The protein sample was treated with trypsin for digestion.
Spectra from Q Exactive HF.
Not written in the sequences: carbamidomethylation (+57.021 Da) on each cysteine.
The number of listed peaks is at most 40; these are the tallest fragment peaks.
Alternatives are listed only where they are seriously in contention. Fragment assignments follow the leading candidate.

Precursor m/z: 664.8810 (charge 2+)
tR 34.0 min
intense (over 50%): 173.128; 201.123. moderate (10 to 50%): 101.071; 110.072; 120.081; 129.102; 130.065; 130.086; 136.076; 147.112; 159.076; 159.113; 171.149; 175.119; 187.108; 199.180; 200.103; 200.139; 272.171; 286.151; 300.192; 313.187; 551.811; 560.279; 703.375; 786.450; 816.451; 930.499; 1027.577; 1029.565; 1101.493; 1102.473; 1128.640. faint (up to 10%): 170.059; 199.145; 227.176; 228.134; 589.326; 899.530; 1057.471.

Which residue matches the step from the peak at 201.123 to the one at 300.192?
The spacing comes out at 99.069. That corresponds to valine (V), residue mass 99.068.

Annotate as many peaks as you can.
{"Q immonium": 101.071, "y1-H2O": 129.102, "y1-NH3": 130.086, "y1": 147.112, "internal SA": 159.076, "internal VV-CO": 171.149, "a2": 173.128, "internal VV": 199.145, "internal NL-CO": 200.139, "b2": 201.123, "internal NL": 228.134, "b3": 300.192, "internal VVN": 313.187, "y6": 589.326, "y7": 703.375, "y8": 816.451, "y9": 930.499, "y10": 1029.565, "y11": 1128.640}

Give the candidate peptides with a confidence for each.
{"TVVVNLNQGSAVK": 0.99}

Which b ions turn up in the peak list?
b2 and b3.

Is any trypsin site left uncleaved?
None present.

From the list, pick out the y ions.
y1, y6, y7, y8, y9, y10 and y11.

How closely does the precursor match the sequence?
Calculated m/z 664.8803 implies an error of +1.1 ppm.